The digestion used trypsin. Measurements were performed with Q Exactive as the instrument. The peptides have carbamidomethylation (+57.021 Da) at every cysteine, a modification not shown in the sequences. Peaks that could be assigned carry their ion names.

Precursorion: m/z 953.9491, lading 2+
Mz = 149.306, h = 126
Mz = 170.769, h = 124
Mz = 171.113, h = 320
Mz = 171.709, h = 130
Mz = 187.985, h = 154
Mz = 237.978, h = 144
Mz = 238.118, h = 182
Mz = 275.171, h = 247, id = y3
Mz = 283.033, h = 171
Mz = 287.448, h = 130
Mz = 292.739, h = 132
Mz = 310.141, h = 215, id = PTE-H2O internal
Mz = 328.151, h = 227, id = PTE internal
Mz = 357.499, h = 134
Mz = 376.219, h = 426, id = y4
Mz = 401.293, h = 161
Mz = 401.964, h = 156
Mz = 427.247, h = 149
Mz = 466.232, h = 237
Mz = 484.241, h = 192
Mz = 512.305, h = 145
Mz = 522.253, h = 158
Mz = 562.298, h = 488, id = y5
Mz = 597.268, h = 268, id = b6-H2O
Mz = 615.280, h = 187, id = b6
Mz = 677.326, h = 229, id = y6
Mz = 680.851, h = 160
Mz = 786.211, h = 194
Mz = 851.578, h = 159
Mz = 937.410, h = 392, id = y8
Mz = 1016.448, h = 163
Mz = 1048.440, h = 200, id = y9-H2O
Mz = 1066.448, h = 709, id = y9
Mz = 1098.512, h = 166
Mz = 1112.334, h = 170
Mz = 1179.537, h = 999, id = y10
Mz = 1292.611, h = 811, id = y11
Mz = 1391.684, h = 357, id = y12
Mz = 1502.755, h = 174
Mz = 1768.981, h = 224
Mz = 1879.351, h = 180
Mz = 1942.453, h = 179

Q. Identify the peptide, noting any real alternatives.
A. MGPTEVLIEMEDWTGAK (0.99)

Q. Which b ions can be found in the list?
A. b6.

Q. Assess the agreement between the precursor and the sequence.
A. Computed m/z 953.9499, giving -0.8 ppm error.

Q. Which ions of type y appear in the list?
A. y3, y4, y5, y6, y8, y9, y10, y11 and y12.

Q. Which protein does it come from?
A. Fibrinogen beta chain (fgb, A0A671UJ46), residues 336 to 352.